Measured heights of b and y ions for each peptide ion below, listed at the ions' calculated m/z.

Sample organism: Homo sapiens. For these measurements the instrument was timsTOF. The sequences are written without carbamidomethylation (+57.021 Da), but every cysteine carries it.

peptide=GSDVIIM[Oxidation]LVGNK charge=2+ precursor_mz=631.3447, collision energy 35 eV
* mz 260.088 abund 87 b3
* mz 359.156 abund 93 b4
* mz 417.246 abund 77 y4
* mz 677.365 abund 46 y6
* mz 732.360 abund 62 b7
* mz 790.449 abund 73 y7
* mz 903.533 abund 32 y8
* mz 1002.602 abund 100 y9
* mz 1115.577 abund 56 b11

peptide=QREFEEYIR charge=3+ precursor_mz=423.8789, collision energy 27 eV
* mz 288.203 abund 42 y2
* mz 414.210 abund 17 b3
* mz 451.266 abund 100 y3
* mz 548.259 abund 30 b8^2
* mz 561.278 abund 29 b4
* mz 571.285 abund 30 y8^2
* mz 580.309 abund 89 y4
* mz 690.321 abund 18 b5
* mz 709.352 abund 41 y5
* mz 819.363 abund 16 b6

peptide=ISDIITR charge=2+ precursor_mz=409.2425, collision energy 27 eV
* mz 276.167 abund 47 y2
* mz 316.150 abund 36 b3
* mz 389.251 abund 77 y3
* mz 502.335 abund 37 y4
* mz 617.362 abund 100 y5
* mz 704.394 abund 90 y6

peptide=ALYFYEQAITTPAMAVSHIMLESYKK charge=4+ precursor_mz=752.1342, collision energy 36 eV
* mz 495.260 abund 71 b4
* mz 654.346 abund 9 y5
* mz 658.324 abund 89 b5
* mz 667.860 abund 98 y11^2
* mz 703.379 abund 70 y12^2
* mz 767.430 abund 67 y6
* mz 768.899 abund 100 y13^2
* mz 787.366 abund 70 b6
* mz 804.418 abund 76 y14^2
* mz 852.944 abund 65 y15^2
* mz 898.470 abund 83 y7
* mz 903.468 abund 70 y16^2
* mz 915.425 abund 88 b7
* mz 953.992 abund 82 y17^2
* mz 986.462 abund 37 b8
* mz 1010.534 abund 85 y18^2
* mz 1110.082 abund 87 y20^2
* mz 1235.645 abund 45 y10

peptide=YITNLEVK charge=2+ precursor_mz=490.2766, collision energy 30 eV
* mz 246.181 abund 9 y2
* mz 375.224 abund 54 y3
* mz 488.308 abund 88 y4
* mz 602.351 abund 48 y5
* mz 605.329 abund 35 b5
* mz 703.398 abund 100 y6
* mz 816.483 abund 42 y7

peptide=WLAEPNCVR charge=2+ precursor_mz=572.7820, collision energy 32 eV
* mz 300.171 abund 27 b2
* mz 371.208 abund 33 b3
* mz 434.218 abund 24 y3
* mz 500.250 abund 27 b4
* mz 548.261 abund 33 y4
* mz 597.303 abund 11 b5
* mz 645.314 abund 72 y5
* mz 774.356 abund 26 y6
* mz 845.393 abund 100 y7
* mz 958.477 abund 17 y8

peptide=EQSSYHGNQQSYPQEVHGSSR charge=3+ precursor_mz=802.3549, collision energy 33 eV
* mz 386.191 abund 100 y7^2
* mz 498.746 abund 92 y9^2
* mz 516.213 abund 86 b9^2
* mz 543.263 abund 65 y5
* mz 580.278 abund 47 y10^2
* mz 642.332 abund 83 y6
* mz 899.433 abund 9 y8
* mz 905.914 abund 75 y16^2
* mz 996.486 abund 46 y9
* mz 1159.476 abund 9 b10

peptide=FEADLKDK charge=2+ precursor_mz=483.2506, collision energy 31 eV
* mz 277.118 abund 46 b2
* mz 390.235 abund 59 y3
* mz 463.182 abund 44 b4
* mz 503.319 abund 84 y4
* mz 618.346 abund 42 y5
* mz 689.383 abund 100 y6
* mz 818.425 abund 42 y7